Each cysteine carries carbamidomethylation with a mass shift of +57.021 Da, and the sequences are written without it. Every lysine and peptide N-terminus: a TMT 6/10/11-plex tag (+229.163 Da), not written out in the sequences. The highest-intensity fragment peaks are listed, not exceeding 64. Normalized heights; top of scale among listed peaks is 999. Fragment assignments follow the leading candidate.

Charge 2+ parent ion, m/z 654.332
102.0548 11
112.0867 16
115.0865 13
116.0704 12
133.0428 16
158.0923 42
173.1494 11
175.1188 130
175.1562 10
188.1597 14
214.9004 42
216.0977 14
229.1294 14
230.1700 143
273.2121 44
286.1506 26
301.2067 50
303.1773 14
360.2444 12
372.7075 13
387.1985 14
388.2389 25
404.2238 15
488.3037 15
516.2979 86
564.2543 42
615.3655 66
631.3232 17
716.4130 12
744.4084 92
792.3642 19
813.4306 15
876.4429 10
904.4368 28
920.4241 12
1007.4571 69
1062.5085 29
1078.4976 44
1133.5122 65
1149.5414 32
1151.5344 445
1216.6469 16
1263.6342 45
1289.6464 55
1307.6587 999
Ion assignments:
mz,ion
102.0548,E immonium
112.0867,R-NH3 immonium
133.0428,C(cam) immonium
158.0923,y(1)-NH3
175.1188,y(1)
229.1294,y(2)-NH3
230.1700,cleaved tag
273.2121,a(1)
286.1506,y(3)-NH3
301.2067,b(1)
303.1773,y(3)
360.2444,a(2)
387.1985,y(4)-NH3
388.2389,b(2)
404.2238,y(4)
488.3037,a(3)
516.2979,b(3)
564.2543,y(5)
615.3655,b(4)
716.4130,a(5)
744.4084,b(5)
792.3642,y(7)
876.4429,a(6)
904.4368,b(6)
920.4241,y(8)
1007.4571,y(9)
1062.5085,b(8)
1307.6587,p
Proposed peptide: ASQVECTGAR 99%
Modifications: only the fixed ones; Backbone bonds with an ion: 9 of 9; Source protein: Leucine-rich repeat-containing protein 15 (LRRC15, Q8TF66); Species: Homo sapiens; Neutral mass: 1306.649 Da; Stretches of unproven order: none

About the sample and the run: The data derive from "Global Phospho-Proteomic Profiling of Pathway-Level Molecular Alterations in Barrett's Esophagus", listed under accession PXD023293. Origin (species): Homo sapiens. Recorded for this sample: material: esophageal biopsy; multiplexed: Barrett's esophagus, paired adjacent normal and non-Barrett's control biopsies. The proteins underwent trypsin digestion. Spectrometer: Q Exactive HF-X. Where isotope peaks gave a fragment's charge, it was converted to its singly charged m/z.